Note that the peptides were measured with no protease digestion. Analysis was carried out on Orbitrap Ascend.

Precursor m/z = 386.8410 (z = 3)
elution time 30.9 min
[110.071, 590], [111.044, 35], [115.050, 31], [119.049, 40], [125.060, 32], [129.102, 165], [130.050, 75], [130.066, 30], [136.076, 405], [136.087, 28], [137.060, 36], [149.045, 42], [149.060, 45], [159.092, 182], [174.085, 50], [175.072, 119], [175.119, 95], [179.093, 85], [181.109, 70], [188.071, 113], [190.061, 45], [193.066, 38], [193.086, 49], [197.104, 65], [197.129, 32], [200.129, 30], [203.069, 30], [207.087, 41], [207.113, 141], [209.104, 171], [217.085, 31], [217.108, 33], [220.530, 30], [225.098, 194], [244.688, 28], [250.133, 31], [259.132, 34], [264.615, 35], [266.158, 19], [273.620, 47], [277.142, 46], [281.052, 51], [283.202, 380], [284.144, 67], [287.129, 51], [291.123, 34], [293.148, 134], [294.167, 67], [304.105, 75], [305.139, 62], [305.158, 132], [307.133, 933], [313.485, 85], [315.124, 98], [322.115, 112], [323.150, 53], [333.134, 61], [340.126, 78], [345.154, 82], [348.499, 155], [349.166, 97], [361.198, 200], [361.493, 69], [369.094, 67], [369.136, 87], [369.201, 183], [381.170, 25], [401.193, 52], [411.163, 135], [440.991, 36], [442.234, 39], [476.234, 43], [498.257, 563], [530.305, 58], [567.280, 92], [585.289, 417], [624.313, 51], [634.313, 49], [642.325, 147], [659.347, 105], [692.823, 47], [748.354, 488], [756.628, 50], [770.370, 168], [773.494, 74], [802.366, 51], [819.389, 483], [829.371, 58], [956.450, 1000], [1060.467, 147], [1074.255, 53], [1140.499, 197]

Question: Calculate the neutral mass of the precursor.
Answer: M = (m/z − 1.00728) × 3 = 1157.501 Da.

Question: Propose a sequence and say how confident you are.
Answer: DSHAYSHRW [0.99]

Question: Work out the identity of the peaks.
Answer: 110.071 imm. H, 136.076 imm. Y, 159.092 imm. W, 175.072 a(2), 181.109 int(HA-CO), 197.104 int(SH-CO), 203.069 b(2), 207.087 int(SH-H2O), 209.104 int(HA), 225.098 int(SH), 284.144 y(4)-H2O++, 293.148 y(4)++, 294.167 int(HR), 322.115 b(3)-H2O, 340.126 b(3), 348.499 y(8)+++, 361.198 y(2), 381.170 precursor-NH3+++, 401.193 y(6)-H2O++, 411.163 b(4), 498.257 y(3), 567.280 y(4)-H2O, 585.289 y(4), 748.354 y(5), 802.366 y(6)-NH3, 819.389 y(6), 956.450 y(7)